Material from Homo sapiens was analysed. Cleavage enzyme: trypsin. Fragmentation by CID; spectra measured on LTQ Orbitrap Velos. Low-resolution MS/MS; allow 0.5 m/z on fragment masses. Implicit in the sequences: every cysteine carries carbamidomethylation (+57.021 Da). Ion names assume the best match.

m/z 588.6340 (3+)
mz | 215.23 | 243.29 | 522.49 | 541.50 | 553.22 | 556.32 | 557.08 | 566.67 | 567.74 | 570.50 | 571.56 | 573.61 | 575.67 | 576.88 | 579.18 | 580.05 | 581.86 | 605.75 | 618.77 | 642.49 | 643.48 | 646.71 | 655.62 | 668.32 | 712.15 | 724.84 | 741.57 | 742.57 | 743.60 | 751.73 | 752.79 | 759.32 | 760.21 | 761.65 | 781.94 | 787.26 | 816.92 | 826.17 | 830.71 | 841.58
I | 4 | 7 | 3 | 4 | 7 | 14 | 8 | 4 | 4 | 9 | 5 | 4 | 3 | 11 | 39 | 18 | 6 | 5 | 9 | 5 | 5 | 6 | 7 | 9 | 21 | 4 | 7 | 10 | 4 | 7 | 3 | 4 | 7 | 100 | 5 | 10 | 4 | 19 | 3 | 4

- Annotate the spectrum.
  b2 = 243.29; b11^2 = 668.32; y11^2 = 712.15; b12^2 = 724.84; y12^2 = 761.65; y6 = 787.26; y13^2 = 826.17

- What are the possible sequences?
  IEVLQQHENEDIYK[Label:13C(6)]
Chance of being right: 0.99
Next best: none

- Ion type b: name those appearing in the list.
  b2, b11 and b12.

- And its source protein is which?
  Importin subunit alpha-4 (KPNA3, O00505), residues 462 to 475.

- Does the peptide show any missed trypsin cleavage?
  It has none.